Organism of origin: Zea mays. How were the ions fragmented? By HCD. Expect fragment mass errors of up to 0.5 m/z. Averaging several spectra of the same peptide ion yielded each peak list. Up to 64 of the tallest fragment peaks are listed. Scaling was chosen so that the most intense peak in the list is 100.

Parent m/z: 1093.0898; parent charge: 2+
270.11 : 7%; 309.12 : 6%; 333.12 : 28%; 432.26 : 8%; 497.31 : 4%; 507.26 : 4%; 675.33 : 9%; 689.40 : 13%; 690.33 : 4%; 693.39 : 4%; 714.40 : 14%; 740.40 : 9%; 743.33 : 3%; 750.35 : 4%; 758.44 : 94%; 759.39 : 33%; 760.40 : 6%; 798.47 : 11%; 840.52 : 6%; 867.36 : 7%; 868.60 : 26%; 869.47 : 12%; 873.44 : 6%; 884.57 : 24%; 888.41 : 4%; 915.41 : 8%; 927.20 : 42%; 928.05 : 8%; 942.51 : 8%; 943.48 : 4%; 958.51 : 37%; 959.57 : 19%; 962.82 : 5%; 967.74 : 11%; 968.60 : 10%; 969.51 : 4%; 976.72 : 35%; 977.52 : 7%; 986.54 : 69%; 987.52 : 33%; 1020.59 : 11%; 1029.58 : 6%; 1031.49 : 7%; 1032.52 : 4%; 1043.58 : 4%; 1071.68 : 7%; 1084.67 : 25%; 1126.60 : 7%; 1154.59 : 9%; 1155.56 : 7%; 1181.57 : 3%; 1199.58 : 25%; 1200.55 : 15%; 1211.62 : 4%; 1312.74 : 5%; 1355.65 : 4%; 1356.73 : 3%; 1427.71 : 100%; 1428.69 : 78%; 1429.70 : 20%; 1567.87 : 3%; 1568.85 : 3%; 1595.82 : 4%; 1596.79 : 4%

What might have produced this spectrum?
IHRPGGAPTVPAGTDPATGVVSK
Confidence in the match: 99%

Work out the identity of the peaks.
{"1427.71": "b15", "758.44": "y8", "1428.69": "b15 isotope", "986.54": "b10", "927.20": "b20 2+", "958.51": "a10", "976.72": "b21 2+", "987.52": "b10 isotope", "759.39": "y8 isotope", "333.12": "y3", "868.60": "b19-H2O 2+", "1199.58": "y13", "1200.55": "y13 isotope", "714.40": "b15 2+", "689.40": "b7", "967.74": "b21-H2O 2+ or y21 2+", "798.47": "b17 2+", "740.40": "y8-H2O", "1154.59": "b12", "432.26": "y4", "1031.49": "y11", "1155.56": "b12 isotope", "1126.60": "a12", "873.44": "y9", "1312.74": "b14", "690.33": "b7 isotope", "507.26": "y11-H2O 2+", "1595.82": "b17", "1596.79": "b17 isotope", "1211.62": "b13", "1032.52": "y11 isotope", "1181.57": "y13-H2O"}

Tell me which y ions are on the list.
y3, y4, y8, y9, y11 and y13.